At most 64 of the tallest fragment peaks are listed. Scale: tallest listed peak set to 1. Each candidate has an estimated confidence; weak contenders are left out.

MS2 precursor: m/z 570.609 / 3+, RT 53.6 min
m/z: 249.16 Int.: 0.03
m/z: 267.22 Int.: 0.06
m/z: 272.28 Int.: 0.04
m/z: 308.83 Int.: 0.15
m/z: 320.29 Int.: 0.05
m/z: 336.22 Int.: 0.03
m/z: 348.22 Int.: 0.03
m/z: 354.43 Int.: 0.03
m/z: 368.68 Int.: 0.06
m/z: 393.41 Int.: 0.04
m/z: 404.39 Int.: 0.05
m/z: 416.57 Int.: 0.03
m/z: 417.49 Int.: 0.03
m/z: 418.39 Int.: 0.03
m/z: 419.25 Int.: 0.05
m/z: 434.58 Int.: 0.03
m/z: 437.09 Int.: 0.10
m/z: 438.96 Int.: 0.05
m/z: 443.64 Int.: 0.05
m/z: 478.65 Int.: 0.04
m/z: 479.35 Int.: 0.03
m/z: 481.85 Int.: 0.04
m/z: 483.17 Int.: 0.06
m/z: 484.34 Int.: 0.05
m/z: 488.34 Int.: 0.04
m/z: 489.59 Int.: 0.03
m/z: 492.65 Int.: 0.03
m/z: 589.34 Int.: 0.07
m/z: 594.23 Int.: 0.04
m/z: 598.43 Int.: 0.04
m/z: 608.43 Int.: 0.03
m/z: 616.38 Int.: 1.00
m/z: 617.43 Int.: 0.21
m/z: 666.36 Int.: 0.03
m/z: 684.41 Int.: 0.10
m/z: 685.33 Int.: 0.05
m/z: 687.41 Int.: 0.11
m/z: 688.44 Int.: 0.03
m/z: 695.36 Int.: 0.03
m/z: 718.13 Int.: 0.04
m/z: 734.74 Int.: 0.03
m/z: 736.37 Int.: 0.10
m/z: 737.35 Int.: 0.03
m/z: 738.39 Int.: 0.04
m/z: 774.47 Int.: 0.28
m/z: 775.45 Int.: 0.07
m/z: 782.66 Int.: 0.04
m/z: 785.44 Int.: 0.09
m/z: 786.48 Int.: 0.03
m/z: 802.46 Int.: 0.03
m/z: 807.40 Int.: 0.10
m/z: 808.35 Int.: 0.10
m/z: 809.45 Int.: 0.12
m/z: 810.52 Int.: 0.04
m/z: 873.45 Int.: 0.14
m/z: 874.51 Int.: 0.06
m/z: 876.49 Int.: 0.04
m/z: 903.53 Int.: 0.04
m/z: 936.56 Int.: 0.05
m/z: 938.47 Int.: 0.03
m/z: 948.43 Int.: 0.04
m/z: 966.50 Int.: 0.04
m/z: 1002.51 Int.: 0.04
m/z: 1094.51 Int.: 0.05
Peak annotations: 616.38 is y6, 308.83 is y6++, 687.41 is y7 +A, 774.47 is y8 +S, 903.53 is y9 +E, 684.41 is y13++, 589.34 is b5, 736.37 is b6 +M[+15.9949], 807.40 is b7 +A, 936.56 is b8 +E, 1094.51 is b10 +SA, 617.43 is y6 isotope, 688.44 is y7 isotope, 737.35 is b6 isotope, 775.45 is y8 isotope
Interpretation: KITDMM[+15.9949]AESAPTAAEK (confidence 75%); or KITDM[+15.9949]MAESAPTAAEK (confidence 25%)
Protein: Flagellar motor switch protein FliG C-terminal domain-containing protein (B9G79_14110, A0A1Z3NB04)
Location: 102-117
Organism: Bdellovibrio bacteriovorus
Neutral mass: 1708.805 Da

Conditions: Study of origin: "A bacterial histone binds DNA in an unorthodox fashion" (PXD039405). The sample: organism: Bdellovibrio bacteriovorus; material: cells; extract: sucrose gradient top fraction (soluble cytosolic proteins); method: LTQ Orbitrap Velos, CID, 120 min stepped gradient. Protease used: trypsin. These are CID spectra. MS2 resolution: low (0.5 m/z tolerance).